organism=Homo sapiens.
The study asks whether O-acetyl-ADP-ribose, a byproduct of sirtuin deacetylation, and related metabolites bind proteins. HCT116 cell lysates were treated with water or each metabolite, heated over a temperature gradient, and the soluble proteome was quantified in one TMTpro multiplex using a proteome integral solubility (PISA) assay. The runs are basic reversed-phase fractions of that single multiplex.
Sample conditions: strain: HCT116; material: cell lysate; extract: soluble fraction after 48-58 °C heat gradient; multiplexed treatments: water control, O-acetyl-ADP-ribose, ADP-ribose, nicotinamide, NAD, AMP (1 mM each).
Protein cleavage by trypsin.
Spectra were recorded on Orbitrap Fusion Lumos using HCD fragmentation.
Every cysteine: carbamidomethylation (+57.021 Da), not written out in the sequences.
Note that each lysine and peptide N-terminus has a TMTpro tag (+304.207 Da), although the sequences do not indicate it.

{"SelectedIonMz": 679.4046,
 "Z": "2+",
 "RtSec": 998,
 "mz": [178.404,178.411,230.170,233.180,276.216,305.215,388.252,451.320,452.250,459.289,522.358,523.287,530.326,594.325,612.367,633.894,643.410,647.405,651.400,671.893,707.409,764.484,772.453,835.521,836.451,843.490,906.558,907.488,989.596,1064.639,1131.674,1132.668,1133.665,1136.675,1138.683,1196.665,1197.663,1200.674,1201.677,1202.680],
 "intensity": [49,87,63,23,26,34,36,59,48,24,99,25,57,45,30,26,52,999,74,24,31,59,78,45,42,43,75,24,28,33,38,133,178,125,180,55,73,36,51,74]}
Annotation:
m/z 451.32: y_1
m/z 522.36: y_2
m/z 651.40: y_3
m/z 764.48: y_4
m/z 835.52: y_5
m/z 906.56: y_6
m/z 452.25: b_1
m/z 523.29: b_2
m/z 594.33: b_3
m/z 707.41: b_4
m/z 836.45: b_5
m/z 907.49: b_6
m/z 459.29: b_2-CH4SO
m/z 530.33: b_3-CH4SO
m/z 643.41: b_4-CH4SO
m/z 772.45: b_5-CH4SO
m/z 843.49: b_6-CH4SO
m/z 647.41: precursor-CH4SO^2
m/z 305.22: tag ion
Plausible peptides: {"M(+15.99)AALEAK": "high"}
PTMs: oxidation on M1 | Molecular formula: C47[13C]14H106N10[15N]4O17S | Monoisotopic mass: 1356.7932 Da | Precursor error: +1.1 ppm | Explained intensity: 58% | Bond coverage: 6 of 6 | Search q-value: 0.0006 | Protein's organism: Homo sapiens | Order taken from the database: none